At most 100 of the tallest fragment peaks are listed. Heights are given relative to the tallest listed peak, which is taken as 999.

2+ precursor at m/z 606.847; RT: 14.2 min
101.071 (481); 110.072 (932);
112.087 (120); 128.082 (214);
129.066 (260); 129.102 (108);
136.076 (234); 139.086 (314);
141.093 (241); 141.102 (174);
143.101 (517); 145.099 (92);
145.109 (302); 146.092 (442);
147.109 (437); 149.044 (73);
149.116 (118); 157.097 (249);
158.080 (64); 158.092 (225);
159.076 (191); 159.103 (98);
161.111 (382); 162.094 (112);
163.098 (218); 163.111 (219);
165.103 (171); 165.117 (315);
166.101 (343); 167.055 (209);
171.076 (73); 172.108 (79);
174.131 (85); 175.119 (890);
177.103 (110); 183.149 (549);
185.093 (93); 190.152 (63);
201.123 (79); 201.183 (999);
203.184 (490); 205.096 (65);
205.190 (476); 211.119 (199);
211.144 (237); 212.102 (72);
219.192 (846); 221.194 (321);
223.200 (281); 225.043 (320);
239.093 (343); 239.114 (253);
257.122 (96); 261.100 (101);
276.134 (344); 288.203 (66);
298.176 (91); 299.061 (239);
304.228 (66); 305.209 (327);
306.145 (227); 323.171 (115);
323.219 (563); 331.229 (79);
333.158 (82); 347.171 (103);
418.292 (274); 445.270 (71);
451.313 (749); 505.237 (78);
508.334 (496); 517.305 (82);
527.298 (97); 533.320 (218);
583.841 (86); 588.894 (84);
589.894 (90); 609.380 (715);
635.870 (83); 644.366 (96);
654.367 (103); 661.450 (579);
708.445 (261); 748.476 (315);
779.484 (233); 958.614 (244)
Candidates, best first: {"TGFQAVTGK[iTRAQ8plex]": "good, 90%"}
Modified residues: an iTRAQ 8-plex tag on K9; Chemical formula: C47[13C]7H89N14[15N]O16; Explained intensity: 17%; Cleavages seen: 7 of 8; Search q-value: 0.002; Neutral mass: 1211.679 Da; Residues the ladder does not order: T1-G2
Matched peaks: 451.313 [y1], 508.334 [y2], 609.380 [y3], 708.445 [y4], 779.484 [y5], 159.076 [b2], 306.145 [b3], 505.237 [b5], 445.270 [y6-H2O++], 101.071 [imm. Q], 305.209 [intact tag]

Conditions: For digestion, trypsin was used. Spectrometer: Q Exactive.